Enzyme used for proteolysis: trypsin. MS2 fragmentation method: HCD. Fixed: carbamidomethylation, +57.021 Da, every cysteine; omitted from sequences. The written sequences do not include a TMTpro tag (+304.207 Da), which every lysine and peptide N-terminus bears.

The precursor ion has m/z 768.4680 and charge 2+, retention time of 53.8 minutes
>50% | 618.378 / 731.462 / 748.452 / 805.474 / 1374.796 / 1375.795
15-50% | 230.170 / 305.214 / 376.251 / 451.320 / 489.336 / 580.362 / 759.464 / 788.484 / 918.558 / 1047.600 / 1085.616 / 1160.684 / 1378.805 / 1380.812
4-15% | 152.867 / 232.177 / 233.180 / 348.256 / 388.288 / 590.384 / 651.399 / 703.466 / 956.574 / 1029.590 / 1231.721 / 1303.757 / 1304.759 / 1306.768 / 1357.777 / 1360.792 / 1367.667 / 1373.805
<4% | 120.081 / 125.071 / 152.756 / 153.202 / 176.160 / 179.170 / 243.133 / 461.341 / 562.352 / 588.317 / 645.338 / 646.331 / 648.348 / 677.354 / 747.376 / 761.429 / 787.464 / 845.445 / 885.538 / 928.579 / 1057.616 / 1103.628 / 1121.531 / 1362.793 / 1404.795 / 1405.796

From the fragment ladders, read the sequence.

Converting the precursor at m/z 768.4680 (2+) to neutral mass gives 1534.921 Da.

The y series goes from the C-terminus, and its starting value is water plus a proton (19.018):
y1 451.320: +432.302 = K(+304.21)
y2 580.362: +129.042 = E
y3 651.399: +71.037 = A
y4 748.452: +97.053 = P
y5 805.474: +57.022 = G
y6 918.558: +113.084 = L/I
y7 1047.600: +129.042 = E
y8 1160.684: +113.084 = L/I
The whole peptide (MH+) lies 375.24 above the last y ion, matching A with the terminal +304.21

From a start of one proton (1.007), the b ions read from the N-terminal end:
b1 376.251: +375.244 = A with the terminal +304.21
b2 489.336: +113.085 = L/I
b3 618.378: +129.042 = E
b4 731.462: +113.084 = L/I
b5 788.484: +57.022 = G
b6 885.538: +97.054 = P
b7 956.574: +71.036 = A
b8 1085.616: +129.042 = E
End of the b ladder to MH+ - H2O: 432.30 = K(+304.21)

Peptide: ALELGPAEK | calculated mass: 1534.922 Da. Note that the steps do not separate L from I.

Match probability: 99%
Peaks accounted for: internal LE 243.133, intact tag 305.214, a1 348.256, b1 376.251, y1 451.320, a2 461.341, b2 489.336, y2-H2O 562.352, y2 580.362, a3 590.384, b3 618.378, y3 651.399, a4 703.466, b4 731.462, y4 748.452, prec-H2O^2 759.464, y5-H2O 787.464, b5 788.484, y5 805.474, b6 885.538, y6 918.558, a7 928.579, b7 956.574, y7-H2O 1029.590, y7 1047.600, a8 1057.616, b8 1085.616, y8 1160.684